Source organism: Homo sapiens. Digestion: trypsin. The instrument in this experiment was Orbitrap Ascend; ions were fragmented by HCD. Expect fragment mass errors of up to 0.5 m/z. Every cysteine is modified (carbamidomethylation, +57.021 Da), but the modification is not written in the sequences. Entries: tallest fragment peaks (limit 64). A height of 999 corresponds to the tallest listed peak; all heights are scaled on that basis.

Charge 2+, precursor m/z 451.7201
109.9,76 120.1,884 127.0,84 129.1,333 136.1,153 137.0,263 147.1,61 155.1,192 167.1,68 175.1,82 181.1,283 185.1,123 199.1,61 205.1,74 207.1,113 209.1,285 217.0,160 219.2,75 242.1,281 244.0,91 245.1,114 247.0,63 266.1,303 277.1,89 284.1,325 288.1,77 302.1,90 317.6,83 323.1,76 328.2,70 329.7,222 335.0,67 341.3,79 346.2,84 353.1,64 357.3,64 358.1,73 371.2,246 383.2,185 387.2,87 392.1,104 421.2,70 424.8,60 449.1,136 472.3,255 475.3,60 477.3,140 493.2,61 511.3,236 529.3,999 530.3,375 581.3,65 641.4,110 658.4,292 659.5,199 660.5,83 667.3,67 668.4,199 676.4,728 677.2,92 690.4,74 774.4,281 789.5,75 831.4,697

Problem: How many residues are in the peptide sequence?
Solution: Its length is 8 residues.

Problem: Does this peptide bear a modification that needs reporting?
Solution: Yes. Modification list: a heavy SILAC label on K8.

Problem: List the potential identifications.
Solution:
  AGDEFVEK(+8) - almost certain, 99%

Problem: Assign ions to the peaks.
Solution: 120.1 -> immonium F | 129.1 -> b2 | 137.0 -> y1-H2O | 155.1 -> y1 | 244.0 -> b3 | 266.1 -> y4²⁺ or y2-H2O | 284.1 -> y2 | 383.2 -> y3 | 530.3 -> y4 | 641.4 -> y5-H2O | 774.4 -> y6 | 831.4 -> y7

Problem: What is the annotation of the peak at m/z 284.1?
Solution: m/z: 284.1 | Ion: y2 | Description: the last 2 residues (EK), charge 1+

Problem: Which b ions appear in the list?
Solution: b2 and b3.